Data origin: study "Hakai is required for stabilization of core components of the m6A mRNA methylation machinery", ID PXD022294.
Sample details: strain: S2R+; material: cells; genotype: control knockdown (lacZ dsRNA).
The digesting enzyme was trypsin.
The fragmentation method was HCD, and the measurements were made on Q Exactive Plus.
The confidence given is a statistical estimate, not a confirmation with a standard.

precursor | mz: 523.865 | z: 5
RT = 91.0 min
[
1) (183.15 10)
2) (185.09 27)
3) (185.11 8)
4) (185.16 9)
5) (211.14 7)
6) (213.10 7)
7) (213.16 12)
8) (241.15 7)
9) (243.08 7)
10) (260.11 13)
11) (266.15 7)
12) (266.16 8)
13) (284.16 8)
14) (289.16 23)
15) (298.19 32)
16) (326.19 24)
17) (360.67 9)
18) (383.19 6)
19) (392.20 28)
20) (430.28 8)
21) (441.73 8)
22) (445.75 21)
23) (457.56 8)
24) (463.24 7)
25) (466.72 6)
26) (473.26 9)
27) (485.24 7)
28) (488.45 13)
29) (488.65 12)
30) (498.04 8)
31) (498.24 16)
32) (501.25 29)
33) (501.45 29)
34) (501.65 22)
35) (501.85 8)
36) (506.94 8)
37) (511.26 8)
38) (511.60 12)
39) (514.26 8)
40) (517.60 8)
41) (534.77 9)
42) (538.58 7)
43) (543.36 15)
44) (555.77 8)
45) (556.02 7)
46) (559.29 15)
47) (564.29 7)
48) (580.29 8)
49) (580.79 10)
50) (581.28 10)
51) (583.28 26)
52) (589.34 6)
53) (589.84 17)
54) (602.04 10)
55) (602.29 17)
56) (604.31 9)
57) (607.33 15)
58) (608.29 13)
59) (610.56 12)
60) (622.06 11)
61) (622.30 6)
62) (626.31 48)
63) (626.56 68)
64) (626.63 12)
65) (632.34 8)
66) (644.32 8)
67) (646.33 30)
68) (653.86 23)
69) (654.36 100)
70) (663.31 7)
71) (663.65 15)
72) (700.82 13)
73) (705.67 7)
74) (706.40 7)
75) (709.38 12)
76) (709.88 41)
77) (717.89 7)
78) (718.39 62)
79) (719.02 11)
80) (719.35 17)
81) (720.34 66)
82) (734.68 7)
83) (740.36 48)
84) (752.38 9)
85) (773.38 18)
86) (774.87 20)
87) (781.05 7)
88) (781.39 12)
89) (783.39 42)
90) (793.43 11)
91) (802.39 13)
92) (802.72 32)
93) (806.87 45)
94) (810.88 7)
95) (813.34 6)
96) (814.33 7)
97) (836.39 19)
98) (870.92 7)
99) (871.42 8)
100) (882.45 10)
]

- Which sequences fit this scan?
  IPSVGGVQHKPDGGAM[Oxidation]WVHSGNVGGR (confidence 99%)

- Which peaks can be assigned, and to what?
  y22^3+ (740.36); y16^2+ (806.87); y8 (783.39); y24^3+ 13C (802.72); y7 (646.33); y25^5+ (501.25); y25^5+ 13C (501.45); y8^2+ (392.20); y3 (289.16); y25^5+ 13C2 (501.65); y16-CH4SO^2+ (774.87); y23^3+ (773.38); y6 (559.29); y24^3+ (802.39); y11^2+ (608.29); y18^3+ (626.63); y9 (882.45); a2 (183.15); y10^2+ (534.77); y17^2+ 13C (871.42); y9^2+ (441.73); int. PSV (284.16); y25^5+ 13C3 (501.85); b2 (211.14); int. PSV-H2O (266.15); y13-H2O^2+ (663.31); y17^2+ (870.92); y5-NH3 (485.24); y8-H2O^2+ (383.19)